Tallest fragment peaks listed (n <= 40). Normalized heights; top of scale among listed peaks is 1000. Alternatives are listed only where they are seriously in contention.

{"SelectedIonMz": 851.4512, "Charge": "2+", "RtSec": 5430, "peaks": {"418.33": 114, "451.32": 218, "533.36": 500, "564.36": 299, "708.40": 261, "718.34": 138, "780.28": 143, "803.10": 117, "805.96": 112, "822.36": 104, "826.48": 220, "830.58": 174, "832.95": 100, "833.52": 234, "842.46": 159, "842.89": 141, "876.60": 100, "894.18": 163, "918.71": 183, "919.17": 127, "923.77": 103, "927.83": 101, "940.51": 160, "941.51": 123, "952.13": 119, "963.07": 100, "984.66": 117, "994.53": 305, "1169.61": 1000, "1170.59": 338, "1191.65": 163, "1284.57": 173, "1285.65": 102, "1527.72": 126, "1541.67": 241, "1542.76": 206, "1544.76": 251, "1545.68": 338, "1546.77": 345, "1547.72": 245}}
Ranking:
#1 (+304.21)-LDGQFEFC(+57.02)LLR (0.99)
Mods: a TMTpro tag on the N-terminus and carbamidomethylation on C8 | Formula: C71[13C]7H121N17[15N]2O21S | Calculated mass: 1700.8881 Da | Share of listed intensity explained: 39% | Source protein: Gasdermin-E (GSDME, O60443) | Protein positions: 228-238 | Measured neutral mass: 1700.888 Da | Order not shown by the fragments: G3-Q4, F5-E6, F7-L10
Assignments: [(708.40, "y5"), (1169.61, "y9"), (1284.57, "y10"), (418.33, "b1"), (533.36, "b2"), (718.34, "b4"), (994.53, "b6"), (1527.72, "b10"), (842.46, "precursor-H2O^2+"), (1170.59, "y9 13C"), (1285.65, "y10 13C")]

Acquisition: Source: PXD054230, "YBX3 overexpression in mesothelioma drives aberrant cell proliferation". The sample originates from Homo sapiens. The sample: material: cultured cells; mixed conditions: mesothelioma patient-derived cell lines 7T, 8T, 13T and healthy primary control cells. The protein sample was treated with trypsin for digestion. The peptide ions were fragmented by CID; the mass spectrometer was Orbitrap Fusion Lumos. Low-resolution MS/MS; allow 0.5 m/z on fragment masses.